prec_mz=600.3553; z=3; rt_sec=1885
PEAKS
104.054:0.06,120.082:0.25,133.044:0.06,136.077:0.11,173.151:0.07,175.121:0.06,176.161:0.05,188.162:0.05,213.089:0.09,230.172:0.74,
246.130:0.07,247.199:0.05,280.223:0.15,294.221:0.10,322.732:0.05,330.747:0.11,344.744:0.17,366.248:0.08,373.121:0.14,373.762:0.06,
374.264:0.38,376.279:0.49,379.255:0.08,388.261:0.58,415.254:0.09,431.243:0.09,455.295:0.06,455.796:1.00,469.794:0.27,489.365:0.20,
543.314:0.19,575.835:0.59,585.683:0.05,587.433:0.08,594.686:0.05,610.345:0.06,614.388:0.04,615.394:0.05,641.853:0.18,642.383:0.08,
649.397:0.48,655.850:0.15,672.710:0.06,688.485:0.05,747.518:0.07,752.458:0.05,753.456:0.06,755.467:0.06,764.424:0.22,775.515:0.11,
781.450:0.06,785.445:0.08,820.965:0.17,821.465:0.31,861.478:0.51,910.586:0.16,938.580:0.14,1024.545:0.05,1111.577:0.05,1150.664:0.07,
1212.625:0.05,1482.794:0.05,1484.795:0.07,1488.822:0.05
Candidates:
- [TMT6plex]-K[TMT6plex]TSYPDC[Carbamidomethyl]IK[TMT6plex] (0.99)
Modified residues: a TMT 6/10/11-plex tag on the N-terminus, a TMT 6/10/11-plex tag on K1, carbamidomethylation on C7 and a TMT 6/10/11-plex tag on K9
Error: +9.6 ppm
Backbone bonds with an ion: 8 of 8
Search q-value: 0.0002
Residues the ladder does not order: none
Ions assigned:
- y1, 376.279
- y2, 489.365
- y3, 649.397
- y4, 764.424
- y5, 861.478
- y5++, 431.243
- y6, 1024.545
- y7, 1111.577
- y8, 1212.625
- b1, 587.433
- b1++, 294.221
- b2, 688.485
- b2++, 344.744
- b3, 775.515
- b3++, 388.261
- b4, 938.580
- b4++, 469.794
- b6, 1150.664
- b6++, 575.835
- b7++, 655.850
- b3-H2O++, 379.255
- a3, 747.518
- a4, 910.586
- parent-NH3+++, 594.686
- int PD, 213.089
- int PDC[Carbamidomethyl], 373.121
- Imm-C(cam), 133.044
- Imm-Y, 136.077
- intact tag, 230.172

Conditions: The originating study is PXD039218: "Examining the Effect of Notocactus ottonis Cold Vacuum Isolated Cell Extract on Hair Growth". The sample: organism: Mus musculus; material: skin; treatment: vehicle (propylene glycol, ethanol, water); time: 1 week; fraction: 4. Enzymatic digestion was performed using trypsin. Peptides were fragmented with HCD and the spectra were recorded on Q Exactive.